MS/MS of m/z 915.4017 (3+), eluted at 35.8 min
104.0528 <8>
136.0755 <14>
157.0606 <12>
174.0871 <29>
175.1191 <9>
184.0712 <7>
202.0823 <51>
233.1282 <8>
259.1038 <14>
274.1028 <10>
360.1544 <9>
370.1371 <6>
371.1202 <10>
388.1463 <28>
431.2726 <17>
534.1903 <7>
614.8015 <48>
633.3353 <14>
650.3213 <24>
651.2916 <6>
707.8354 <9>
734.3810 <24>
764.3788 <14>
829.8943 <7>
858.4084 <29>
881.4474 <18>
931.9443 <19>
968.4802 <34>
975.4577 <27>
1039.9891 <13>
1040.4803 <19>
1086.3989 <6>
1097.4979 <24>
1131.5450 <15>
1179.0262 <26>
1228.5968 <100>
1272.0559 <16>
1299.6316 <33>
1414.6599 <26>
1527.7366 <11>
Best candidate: NSGEYDESFGMLDAPYSFTSDQKR - 99%
PTMs: none | Calculated mass: 2743.1708 Da | Precursor mass error: +4.5 ppm | Bond coverage: 19 of 23 | Organism: Cellulophaga lytica
Marked peaks: Imm-M (104.0528); Imm-Y (136.0755); a2 (174.0871); y1 (175.1191); b2-H2O (184.0712); b2 (202.0823); b3 (259.1038); int(SGE) (274.1028); a4 (360.1544); b4-H2O (370.1371); b4-NH3 (371.1202); b4 (388.1463); y3 (431.2726); y10++ (614.8015); y5 (633.3353); y11++ (650.3213); y12++ (707.8354); y6 (734.3810); y13++ (764.3788); y14++ (829.8943); y15++ (858.4084); y7 (881.4474); y16++ (931.9443); y8 (968.4802); y17++ (975.4577); b10 (1086.3989); y19++ (1097.4979); y9 (1131.5450); y20++ (1179.0262); y10 (1228.5968); y22++ (1272.0559); y11 (1299.6316); y12 (1414.6599); y13 (1527.7366)

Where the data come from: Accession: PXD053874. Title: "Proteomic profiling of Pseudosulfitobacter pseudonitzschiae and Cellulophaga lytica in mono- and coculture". Species in the dataset: Cellulophaga lytica and Pseudosulfitobacter pseudonitzschiae. Digestion: trypsin. Precursors were fragmented using HCD; instrument: Orbitrap Exploris 480.